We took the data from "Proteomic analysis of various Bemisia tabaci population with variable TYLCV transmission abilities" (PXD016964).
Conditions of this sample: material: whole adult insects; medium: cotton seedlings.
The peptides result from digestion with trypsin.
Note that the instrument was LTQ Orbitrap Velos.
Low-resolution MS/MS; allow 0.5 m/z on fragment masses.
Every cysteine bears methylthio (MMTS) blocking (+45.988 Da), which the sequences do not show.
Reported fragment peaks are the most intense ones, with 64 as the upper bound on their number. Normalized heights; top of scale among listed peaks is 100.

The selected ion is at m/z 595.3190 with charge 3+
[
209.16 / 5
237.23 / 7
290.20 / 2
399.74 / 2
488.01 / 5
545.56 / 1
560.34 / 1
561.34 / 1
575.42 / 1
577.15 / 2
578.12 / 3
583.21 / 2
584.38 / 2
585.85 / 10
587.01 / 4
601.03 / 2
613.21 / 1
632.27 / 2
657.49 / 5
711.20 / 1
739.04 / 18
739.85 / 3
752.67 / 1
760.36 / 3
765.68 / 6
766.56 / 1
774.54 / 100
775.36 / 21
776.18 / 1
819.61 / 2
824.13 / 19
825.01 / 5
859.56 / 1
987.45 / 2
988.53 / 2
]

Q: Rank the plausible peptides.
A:
1. HVAYIGRPTAASPATGSK (99%)

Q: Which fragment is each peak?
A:
209.16,a2
237.23,b2
290.20,b3-H2O
657.49,y14++
739.04,y15++
765.68,y16-H2O++
774.54,y16++
824.13,y17++

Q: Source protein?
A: 2-oxoglutarate dehydrogenase complex component E1 (BEMITA_LOCUS5149, A0A9P0F2D5), residues 991 to 1008.

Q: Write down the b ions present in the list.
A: b2.

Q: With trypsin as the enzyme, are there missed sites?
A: Missed sites: 0.

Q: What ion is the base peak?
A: m/z 774.54 = y16++; the last 16 residues (AYIGRPTAASPATGSK), charge 2+.